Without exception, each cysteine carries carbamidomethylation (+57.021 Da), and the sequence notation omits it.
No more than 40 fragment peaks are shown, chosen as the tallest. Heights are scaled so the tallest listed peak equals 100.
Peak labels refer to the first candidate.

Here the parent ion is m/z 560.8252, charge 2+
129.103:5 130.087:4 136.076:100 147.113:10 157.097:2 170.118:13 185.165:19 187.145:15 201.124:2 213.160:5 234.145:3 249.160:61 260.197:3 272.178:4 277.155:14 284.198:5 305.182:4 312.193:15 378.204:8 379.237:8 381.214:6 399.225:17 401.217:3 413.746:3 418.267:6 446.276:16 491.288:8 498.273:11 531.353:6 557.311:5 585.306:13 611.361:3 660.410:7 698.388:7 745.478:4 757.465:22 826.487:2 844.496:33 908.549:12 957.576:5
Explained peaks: 147.11 is y1; 260.20 is y2; 446.28 is y3; 660.41 is y4; 757.47 is y5; 379.24 is y5(2+); 844.50 is y6; 957.58 is y7; 277.16 is b2; 129.10 is y1-18; 130.09 is y1-17; 826.49 is y6-18; 413.75 is y6-18(2+); 249.16 is a2; 201.12 is LS internal; 284.20 is PK(hib)-28 internal; 312.19 is PK(hib) internal; 381.21 is SPK(hib)-18 internal; 399.23 is SPK(hib) internal; 401.22 is K(hib)W internal; 498.27 is PK(hib)W internal; 585.31 is SPK(hib)W internal; 611.36 is PK(hib)WI internal; 136.08 is imm. Y
Rank 1: YLSPK(hib)WIK, 90%
Monoisotopic mass: 1119.6328 Da; Mass error: +2.7 ppm; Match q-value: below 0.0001; Protein: Eukaryotic initiation factor 4A-II (Eif4a2, P10630); Location: 171-178; Order not shown by the fragments: none

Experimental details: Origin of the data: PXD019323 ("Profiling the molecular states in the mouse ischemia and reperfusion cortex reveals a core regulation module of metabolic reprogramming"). Sample organism: Mus musculus. Digestion of the proteins employed trypsin. Tandem mass spectra were obtained on Q Exactive Plus by means of HCD fragmentation.